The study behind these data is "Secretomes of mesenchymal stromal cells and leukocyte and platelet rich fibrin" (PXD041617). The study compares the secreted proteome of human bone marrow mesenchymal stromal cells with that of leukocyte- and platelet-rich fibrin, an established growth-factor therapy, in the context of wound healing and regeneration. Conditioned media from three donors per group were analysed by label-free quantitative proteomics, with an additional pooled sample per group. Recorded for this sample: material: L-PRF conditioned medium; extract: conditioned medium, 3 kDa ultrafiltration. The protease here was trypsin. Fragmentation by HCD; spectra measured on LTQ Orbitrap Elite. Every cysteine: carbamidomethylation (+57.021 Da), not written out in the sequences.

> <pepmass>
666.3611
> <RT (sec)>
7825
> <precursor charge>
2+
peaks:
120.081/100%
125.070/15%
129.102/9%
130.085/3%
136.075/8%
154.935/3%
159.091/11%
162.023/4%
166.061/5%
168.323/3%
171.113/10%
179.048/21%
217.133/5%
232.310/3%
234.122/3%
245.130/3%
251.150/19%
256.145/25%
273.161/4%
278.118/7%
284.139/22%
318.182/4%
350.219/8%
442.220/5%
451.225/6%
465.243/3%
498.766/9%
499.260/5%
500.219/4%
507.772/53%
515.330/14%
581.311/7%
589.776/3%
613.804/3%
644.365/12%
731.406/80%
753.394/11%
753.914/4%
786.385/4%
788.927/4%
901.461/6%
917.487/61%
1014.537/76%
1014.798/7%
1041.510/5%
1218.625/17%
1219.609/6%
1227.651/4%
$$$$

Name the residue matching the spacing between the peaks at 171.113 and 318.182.
It works out to 147.069, which fits phenylalanine (F) (residue mass 147.068).

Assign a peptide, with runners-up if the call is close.
IGFPWSEIRNI
Conf.: secure, 99%

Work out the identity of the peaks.
120.081 (imm. F); 159.091 (imm. W); 171.113 (b2); 217.133 (int(FP-CO)); 245.130 (int(FP)); 256.145 (int(PW-CO)); 284.139 (int(PW)); 318.182 (b3); 498.766 (y8-H2O++); 499.260 (y8-NH3++); 507.772 (y8++); 515.330 (y4); 581.311 (y9++); 644.365 (y5); 731.406 (y6); 917.487 (y7); 1014.537 (y8); 1218.625 (y10)

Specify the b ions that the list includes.
b2 and b3.

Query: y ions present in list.
y4, y5, y6, y7, y8, y9 and y10.